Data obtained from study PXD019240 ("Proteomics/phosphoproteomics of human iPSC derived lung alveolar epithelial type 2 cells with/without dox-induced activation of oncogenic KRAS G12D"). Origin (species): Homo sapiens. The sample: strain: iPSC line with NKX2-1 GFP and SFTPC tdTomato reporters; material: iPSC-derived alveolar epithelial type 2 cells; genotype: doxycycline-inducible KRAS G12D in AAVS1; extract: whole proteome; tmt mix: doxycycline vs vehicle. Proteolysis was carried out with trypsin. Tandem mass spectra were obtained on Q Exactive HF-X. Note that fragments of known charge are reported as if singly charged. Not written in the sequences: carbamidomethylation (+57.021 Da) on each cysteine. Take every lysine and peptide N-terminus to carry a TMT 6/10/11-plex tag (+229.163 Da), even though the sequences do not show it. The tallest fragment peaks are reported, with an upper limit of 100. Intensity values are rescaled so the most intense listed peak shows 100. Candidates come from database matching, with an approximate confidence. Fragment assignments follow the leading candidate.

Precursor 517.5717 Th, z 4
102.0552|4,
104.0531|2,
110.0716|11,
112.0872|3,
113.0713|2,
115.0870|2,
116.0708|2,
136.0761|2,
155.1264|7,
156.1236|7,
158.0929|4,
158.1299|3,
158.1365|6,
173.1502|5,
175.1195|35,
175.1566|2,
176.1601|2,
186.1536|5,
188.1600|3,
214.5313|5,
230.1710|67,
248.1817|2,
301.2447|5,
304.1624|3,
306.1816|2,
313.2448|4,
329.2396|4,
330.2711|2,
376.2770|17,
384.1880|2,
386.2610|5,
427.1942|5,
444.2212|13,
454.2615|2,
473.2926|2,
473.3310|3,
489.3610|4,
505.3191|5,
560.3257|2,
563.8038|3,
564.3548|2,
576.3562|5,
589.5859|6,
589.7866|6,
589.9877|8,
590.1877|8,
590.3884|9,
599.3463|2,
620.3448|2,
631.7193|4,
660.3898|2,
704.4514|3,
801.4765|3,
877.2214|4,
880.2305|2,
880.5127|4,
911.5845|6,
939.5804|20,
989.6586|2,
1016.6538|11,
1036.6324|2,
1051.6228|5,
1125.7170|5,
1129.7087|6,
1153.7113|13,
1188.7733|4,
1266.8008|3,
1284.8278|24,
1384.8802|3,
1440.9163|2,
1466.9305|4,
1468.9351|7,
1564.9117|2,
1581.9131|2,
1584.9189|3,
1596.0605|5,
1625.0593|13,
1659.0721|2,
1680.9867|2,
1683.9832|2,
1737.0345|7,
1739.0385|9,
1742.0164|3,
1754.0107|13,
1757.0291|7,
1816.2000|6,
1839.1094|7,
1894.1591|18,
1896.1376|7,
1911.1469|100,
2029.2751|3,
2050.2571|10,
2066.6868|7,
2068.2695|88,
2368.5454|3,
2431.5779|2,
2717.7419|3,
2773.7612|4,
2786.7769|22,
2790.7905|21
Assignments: y1 at 175.1195, y4 at 444.2212, y5 at 801.4765, y7 at 1051.6228, y12 at 1739.0385, b1 at 329.2396, b2 at 386.2610, b3 at 473.2926, b4 at 560.3257, b6 at 1016.6538, b7 at 1153.7113, b8 at 1266.8008, b12(3+) at 631.7193, y1-NH3 at 158.0929, y4-NH3 at 427.1942, a1 at 301.2447, a7 at 1125.7170, H immonium at 110.0716, R-NH3 immonium at 112.0872, tag ion at 230.1710
Putative peptide: VGSSVKHLKPGDR
Certainty: 0.99
PTMs: only the fixed ones; Formula: C83[13C]12H162N23[15N]3O24; Monoisotopic mass: 2066.2569 Da; Backbone bonds with an ion: 9 of 12; Organism: Homo sapiens; Residues the ladder does not order: V5-K6, P10-D12